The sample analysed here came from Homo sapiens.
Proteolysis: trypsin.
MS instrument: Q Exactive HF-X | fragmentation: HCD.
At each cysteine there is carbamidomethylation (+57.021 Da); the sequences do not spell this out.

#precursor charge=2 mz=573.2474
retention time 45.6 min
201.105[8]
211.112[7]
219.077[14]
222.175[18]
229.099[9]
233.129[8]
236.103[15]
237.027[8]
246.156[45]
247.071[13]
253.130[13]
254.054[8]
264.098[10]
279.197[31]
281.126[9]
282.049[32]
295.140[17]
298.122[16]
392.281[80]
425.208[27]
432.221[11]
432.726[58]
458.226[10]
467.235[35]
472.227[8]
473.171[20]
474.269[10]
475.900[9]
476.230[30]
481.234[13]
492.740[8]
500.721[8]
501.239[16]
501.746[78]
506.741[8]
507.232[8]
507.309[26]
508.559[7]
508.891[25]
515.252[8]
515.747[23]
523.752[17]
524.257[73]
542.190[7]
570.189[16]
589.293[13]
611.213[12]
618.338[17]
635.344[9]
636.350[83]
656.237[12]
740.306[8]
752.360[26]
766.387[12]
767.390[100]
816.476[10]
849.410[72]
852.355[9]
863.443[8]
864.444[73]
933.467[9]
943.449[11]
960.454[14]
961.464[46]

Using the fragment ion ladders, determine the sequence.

Given a precursor m/z of 573.2474 and a charge of 2+, the neutral mass equals 1144.480 Da.

y series read C-terminus first; origin at water plus a proton (19.018):
y ion 222.175: +203.157 = a gap that this step does not resolve
y ion 279.197: +57.022 = G
y ion 392.281: +113.084 = L/I
y ion 507.309: +115.028 = D
y ion 636.350: +129.041 = E
y ion 767.390: +131.040 = M
y ion 864.444: +97.054 = P
From the last y ion up to MH+: 281.04 = a gap that this step does not resolve

So far the sequence reads [281.04]PMEDLG[203.157], with masses in place of the unread parts. L stands for leucine or isoleucine, which have the same mass.

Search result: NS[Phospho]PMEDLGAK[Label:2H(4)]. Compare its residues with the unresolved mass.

281.04: NS[Phospho], 281.041 by calculation
203.157: AK[Label:2H(4)], 203.157 by calculation
Calculated mass 1144.477 Da; observed 1144.480 Da.

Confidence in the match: 99%
Peak labels:
  222.175 y2 +AK[Label:2H(4)]
  279.197 y3 +G
  392.281 y4 +L
  507.309 y5 +D
  636.350 y6 +E
  767.390 y7 +M
  864.444 y8 +P
  432.726 y8(2+)
  282.049 b2 +NS[Phospho]
  618.338 y6-H2O
  933.467 y9-H3PO4
  467.235 y9-H3PO4(2+)
  281.126 b3-H3PO4
  656.237 b6-H3PO4
  254.054 a2
  524.257 prec-H3PO4(2+)
  201.105 PM-CO internal
  229.099 PM internal
  473.171 PMED internal